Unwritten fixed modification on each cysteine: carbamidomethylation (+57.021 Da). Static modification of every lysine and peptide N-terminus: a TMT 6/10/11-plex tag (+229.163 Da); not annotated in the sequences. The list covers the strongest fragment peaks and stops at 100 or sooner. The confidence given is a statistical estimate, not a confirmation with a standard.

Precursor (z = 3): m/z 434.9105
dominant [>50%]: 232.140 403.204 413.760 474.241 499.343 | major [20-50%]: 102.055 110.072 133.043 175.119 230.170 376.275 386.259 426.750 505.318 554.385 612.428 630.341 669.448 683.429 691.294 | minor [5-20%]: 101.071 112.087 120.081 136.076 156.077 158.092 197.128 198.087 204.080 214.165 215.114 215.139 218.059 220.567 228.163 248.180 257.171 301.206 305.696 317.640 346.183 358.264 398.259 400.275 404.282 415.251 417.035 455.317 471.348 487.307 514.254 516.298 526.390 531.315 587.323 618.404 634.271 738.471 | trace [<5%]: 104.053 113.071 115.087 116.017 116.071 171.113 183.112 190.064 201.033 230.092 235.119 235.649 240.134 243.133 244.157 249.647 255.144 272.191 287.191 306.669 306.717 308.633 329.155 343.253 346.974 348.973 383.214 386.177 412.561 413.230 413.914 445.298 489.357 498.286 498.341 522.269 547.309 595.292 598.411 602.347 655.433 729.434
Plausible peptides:
* GVLLGCAGNGR	99%
Matched intensity: 43%
Peak assignments: R-NH3 immonium at 112.087; C(cam) immonium at 133.043; y1-NH3+ at 158.092; y1+ at 175.119; y2-NH3+ at 215.114; tag ion at 230.170; y2+ at 232.140; b1+ at 287.191; y6++ at 317.640; y3-NH3+ at 329.155; y3+ at 346.183; a2+ at 358.264; y4-NH3+ at 386.177; b2+ at 386.259; y4+ at 403.204; a3+ at 471.348; y5+ at 474.241; b3+ at 499.343; b4+ at 612.428; y6+ at 634.271; b5+ at 669.448; y7+ at 691.294

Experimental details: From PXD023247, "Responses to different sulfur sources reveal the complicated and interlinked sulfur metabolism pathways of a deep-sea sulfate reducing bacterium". The biological source of the sample is Oceanidesulfovibrio marinus. Conditions of this sample: run type: fraction series; strain: CS1; material: cells. Protease used: trypsin. MS instrument: Q Exactive Plus | fragmentation: HCD.